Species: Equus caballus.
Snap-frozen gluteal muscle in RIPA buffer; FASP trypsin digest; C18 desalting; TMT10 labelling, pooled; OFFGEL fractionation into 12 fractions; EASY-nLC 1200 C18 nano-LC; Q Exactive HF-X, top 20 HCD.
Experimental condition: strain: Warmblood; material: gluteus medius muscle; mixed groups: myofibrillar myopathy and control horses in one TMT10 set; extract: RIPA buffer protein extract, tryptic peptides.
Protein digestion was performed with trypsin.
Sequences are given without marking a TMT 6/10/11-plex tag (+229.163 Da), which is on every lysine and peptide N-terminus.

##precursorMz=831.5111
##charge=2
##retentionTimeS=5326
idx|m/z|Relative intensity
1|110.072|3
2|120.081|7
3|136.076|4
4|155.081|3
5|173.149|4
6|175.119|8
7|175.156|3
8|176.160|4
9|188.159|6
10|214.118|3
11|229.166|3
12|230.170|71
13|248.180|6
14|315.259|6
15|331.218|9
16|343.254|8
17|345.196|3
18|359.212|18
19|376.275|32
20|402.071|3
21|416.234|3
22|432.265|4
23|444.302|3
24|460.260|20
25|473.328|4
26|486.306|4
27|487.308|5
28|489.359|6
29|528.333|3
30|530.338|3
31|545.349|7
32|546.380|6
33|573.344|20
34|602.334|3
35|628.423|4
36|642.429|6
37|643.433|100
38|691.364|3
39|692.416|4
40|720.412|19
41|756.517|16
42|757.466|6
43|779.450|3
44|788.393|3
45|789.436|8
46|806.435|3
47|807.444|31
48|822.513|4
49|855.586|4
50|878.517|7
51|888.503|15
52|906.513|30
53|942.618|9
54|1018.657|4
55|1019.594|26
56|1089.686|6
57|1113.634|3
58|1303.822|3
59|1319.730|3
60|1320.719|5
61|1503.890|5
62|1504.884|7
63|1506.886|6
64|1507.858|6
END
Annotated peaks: {"Imm-F": 120.081, "internal PG": 155.081, "intact tag": 230.170, "a1": 331.218, "b1": 359.212, "y1": 376.275, "a2": 432.265, "b2": 460.260, "y2": 489.359, "y8(2+)": 545.349, "y3": 546.380, "b3": 573.344, "y4": 643.433, "a4": 692.416, "b4": 720.412, "y5": 756.517, "a5": 779.450, "b5-18": 789.436, "b5": 807.444, "precursor-18(2+)": 822.513, "y6": 855.586, "a6": 878.517, "b6-18": 888.503, "b6": 906.513, "y7": 942.618, "b7": 1019.594, "y8": 1089.686, "y10": 1303.822}
Best candidate: ETLFSVIPGLK [confident, 99%]
Mods: only the fixed ones | Intensity explained: 76% | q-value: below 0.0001 | From protein: Inter-alpha-trypsin inhibitor heavy chain 4 (ITIH4, A0A3Q2H3F6) | Measured neutral mass: 1661.008 Da